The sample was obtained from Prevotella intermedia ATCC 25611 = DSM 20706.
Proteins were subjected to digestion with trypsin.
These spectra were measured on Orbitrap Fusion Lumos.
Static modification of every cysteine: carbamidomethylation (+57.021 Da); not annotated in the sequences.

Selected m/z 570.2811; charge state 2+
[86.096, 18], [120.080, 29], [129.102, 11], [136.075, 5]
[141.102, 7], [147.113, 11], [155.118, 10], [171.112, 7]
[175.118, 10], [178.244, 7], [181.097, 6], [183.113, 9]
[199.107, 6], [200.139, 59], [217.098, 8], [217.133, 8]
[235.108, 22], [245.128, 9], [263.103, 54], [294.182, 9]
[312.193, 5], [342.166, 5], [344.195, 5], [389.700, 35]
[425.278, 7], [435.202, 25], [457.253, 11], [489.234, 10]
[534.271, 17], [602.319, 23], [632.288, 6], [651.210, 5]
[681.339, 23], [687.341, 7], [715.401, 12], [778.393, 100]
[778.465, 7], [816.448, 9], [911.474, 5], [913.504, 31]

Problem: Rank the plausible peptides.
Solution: FDVPFVCGAK
P(correct): 0.99

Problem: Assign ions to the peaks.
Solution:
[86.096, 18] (unassigned), [120.080, 29] (Imm-F), [129.102, 11] (y1-H2O), [136.075, 5] (unassigned)
[141.102, 7] (unassigned), [147.113, 11] (y1), [155.118, 10] (unassigned), [171.112, 7] (unassigned)
[175.118, 10] (unassigned), [178.244, 7] (unassigned), [181.097, 6] (unassigned), [183.113, 9] (unassigned)
[199.107, 6] (unassigned), [200.139, 59] (y2-H2O), [217.098, 8] (unassigned), [217.133, 8] (int(PF-CO))
[235.108, 22] (a2), [245.128, 9] (int(PF)), [263.103, 54] (b2), [294.182, 9] (unassigned)
[312.193, 5] (unassigned), [342.166, 5] (unassigned), [344.195, 5] (int(VPF)), [389.700, 35] (y7++)
[425.278, 7] (unassigned), [435.202, 25] (y4), [457.253, 11] (unassigned), [489.234, 10] (unassigned)
[534.271, 17] (y5), [602.319, 23] (unassigned), [632.288, 6] (int(PFVCGA)), [651.210, 5] (unassigned)
[681.339, 23] (y6), [687.341, 7] (unassigned), [715.401, 12] (unassigned), [778.393, 100] (y7)
[778.465, 7] (unassigned), [816.448, 9] (unassigned), [911.474, 5] (unassigned), [913.504, 31] (unassigned)